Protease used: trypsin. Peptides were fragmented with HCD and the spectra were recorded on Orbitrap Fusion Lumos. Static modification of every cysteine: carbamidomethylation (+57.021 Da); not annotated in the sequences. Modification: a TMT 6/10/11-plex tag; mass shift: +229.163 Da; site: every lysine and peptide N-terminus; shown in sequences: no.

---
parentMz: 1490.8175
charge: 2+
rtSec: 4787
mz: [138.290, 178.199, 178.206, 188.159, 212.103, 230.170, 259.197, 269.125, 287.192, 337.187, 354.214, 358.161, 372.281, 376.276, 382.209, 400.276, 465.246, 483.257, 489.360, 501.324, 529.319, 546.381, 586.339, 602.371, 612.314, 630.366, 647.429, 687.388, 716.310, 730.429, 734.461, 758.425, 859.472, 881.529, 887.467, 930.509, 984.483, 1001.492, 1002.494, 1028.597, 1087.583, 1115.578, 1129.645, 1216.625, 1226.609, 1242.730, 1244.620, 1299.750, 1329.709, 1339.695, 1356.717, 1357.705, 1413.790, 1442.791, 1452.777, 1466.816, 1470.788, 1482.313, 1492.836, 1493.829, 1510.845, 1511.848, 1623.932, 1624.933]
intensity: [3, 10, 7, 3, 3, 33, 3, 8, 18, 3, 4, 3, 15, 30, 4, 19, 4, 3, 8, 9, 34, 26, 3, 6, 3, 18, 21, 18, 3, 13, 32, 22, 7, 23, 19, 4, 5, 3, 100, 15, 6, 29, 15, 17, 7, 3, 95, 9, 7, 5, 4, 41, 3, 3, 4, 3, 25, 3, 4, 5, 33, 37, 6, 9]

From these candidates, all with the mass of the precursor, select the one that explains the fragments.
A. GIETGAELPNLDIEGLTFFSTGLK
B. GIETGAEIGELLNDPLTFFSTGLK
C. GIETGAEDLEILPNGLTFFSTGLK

Select C (GIETGAEDLEILPNGLTFFSTGLK). b and y ions matched in the spectrum: 17 for A, 16 for B and 25 for C.

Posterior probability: 0.99
Matched peaks: int PN (212.103), intact tag (230.170), a1 (259.197), int PNG (269.125), b1 (287.192), int EDL (358.161), a2 (372.281), y1 (376.276), int LPNG (382.209), b2 (400.276), int PNGLT (483.257), y2 (489.360), a3 (501.324), b3 (529.319), y3 (546.381), a4 (602.371), b4 (630.366), y4 (647.429), b5 (687.388), a6 (730.429), y5 (734.461), b6 (758.425), a7 (859.472), y6 (881.529), b7 (887.467), b8-H2O (984.483), b8 (1002.494), y7 (1028.597), a9 (1087.583), b9 (1115.578), y8 (1129.645), a10 (1216.625), b10-H2O (1226.609), y9 (1242.730), b10 (1244.620), y10 (1299.750), a11 (1329.709), b11-H2O (1339.695), b11 (1357.705), y11 (1413.790), a12 (1442.791), b12-H2O (1452.777), b12 (1470.788), precursor-NH3++ (1482.313), y12-H2O (1492.836), y12-NH3 (1493.829), y12 (1510.845), y12 iso1 (1511.848), y13 (1623.932), y13 iso1 (1624.933)